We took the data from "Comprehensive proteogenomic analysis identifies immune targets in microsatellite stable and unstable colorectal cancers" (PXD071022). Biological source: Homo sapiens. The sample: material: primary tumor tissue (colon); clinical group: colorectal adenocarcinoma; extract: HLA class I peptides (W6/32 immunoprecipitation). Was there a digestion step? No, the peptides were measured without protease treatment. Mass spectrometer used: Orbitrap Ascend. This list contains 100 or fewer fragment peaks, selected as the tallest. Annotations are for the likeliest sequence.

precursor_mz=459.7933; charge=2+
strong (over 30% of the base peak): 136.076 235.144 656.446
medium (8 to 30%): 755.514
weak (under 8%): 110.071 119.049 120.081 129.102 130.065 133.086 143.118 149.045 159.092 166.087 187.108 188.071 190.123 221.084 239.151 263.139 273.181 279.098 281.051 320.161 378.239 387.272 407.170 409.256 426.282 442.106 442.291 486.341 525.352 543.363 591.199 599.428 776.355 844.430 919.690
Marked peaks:
387.27	y3
486.34	y4
599.43	y5
656.45	y6
755.51	y7
263.14	b2
320.16	b3
235.14	a2
426.28	internal GLVR
136.08	Y immonium
Proposed sequence: YVGLVRVL
Assignment confidence: confident, 99%
Modifications: none; Theoretical neutral mass: 917.5698 Da; Error: +2.4 ppm; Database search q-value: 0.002; Source protein: Leucine-rich PPR motif-containing protein, mitochondrial (LRPPRC, P42704); Location: 751-758; Species: Homo sapiens; Neutral mass: 917.572 Da